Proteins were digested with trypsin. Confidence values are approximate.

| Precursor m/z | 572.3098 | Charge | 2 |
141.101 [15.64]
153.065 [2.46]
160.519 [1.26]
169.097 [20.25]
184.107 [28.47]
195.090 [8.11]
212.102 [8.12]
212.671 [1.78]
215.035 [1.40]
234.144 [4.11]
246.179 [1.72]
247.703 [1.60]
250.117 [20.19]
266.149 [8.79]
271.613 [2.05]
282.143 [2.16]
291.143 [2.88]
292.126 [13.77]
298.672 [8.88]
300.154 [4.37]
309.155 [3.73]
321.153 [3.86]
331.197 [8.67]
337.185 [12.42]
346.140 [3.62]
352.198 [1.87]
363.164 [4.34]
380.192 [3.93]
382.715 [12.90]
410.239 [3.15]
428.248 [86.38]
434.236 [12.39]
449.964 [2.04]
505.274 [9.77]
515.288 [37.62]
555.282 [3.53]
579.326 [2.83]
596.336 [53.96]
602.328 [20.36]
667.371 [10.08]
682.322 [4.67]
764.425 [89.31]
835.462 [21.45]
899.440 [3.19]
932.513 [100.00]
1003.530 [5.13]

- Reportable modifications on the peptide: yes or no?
  Negative.

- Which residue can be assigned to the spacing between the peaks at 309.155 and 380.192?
  A residue mass of 71.037, that of alanine (A), matches the observed gap of 71.037.

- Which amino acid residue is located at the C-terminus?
  It is lysine (K).

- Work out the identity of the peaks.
  141.101 [int(PA-CO)] | 169.097 [int(PA)] | 184.107 [a(2)] | 212.102 [b(2)] | 234.144 [y(2)] | 266.149 [int(PPA)] | 282.143 [int(PPS)] | 291.143 [b(3)-H2O] | 292.126 [b(3)-NH3] | 298.672 [y(6)(2+)] | 309.155 [b(3)] | 331.197 [y(3)] | 337.185 [int(PAPA)] | 352.198 [a(4)] | 363.164 [b(4)-NH3] | 380.192 [b(4)] | 382.715 [y(8)(2+)] | 410.239 [y(4)-H2O] | 428.248 [y(4)] | 434.236 [int(PPAPA)] | 505.274 [int(PAPAPA)] | 515.288 [y(11)(2+)] | 596.336 [y(6)] | 667.371 [y(7)] | 764.425 [y(8)] | 835.462 [y(9)] | 932.513 [y(10)]

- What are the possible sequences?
  NPPAPAPAPPSK (confidence 99%)

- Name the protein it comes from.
  La-related protein 1A (LARP1A, Q940X9), residues 62 to 73; number of other genes with the same peptide: 4.